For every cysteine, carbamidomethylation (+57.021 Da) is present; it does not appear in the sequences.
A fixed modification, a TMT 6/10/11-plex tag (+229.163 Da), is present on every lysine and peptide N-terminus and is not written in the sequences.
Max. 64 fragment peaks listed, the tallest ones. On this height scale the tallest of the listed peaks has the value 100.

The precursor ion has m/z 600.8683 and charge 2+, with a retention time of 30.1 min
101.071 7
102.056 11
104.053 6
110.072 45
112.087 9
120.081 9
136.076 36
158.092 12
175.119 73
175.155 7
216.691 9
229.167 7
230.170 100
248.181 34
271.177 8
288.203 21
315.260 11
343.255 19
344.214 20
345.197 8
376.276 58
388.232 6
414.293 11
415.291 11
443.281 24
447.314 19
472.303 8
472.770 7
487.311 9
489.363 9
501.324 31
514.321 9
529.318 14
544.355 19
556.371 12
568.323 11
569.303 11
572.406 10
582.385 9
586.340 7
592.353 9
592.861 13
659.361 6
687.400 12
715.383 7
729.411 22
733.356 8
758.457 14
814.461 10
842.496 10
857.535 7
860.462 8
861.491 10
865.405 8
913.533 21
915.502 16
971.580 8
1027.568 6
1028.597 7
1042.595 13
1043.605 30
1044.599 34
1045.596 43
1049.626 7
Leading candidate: NVASQLAIR
Probability: 0.99
Calculated monoisotopic mass: 1199.7189 Da
Precursor mass error: +2.6 ppm
Bonds covered: 7 of 8
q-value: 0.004
From protein: Large ribosomal subunit protein mL45 (Mrpl45, A0A8I5ZTB9)
Organism: Rattus norvegicus
Measured neutral mass: 1199.722 Da
Fragment assignments: 175.119 is y1; 288.203 is y2; 758.457 is y7; 344.214 is b1; 443.281 is b2; 514.321 is b3; 729.411 is b5; 842.496 is b6; 913.533 is b7; 158.092 is y1-NH3; 271.177 is y2-NH3; 415.291 is a2; 592.353 is p-NH3++; 101.071 is Q immonium; 112.087 is R-NH3 immonium; 230.170 is tag ion

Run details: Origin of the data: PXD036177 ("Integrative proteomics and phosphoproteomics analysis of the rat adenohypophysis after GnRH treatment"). Sampled organism(s): Rattus norvegicus. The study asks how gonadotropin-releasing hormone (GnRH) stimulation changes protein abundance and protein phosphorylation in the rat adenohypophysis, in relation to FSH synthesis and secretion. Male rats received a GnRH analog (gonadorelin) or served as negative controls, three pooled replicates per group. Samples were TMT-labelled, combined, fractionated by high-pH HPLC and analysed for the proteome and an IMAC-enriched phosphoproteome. For digestion, trypsin was used. Precursors were fragmented using HCD; instrument: Q Exactive HF.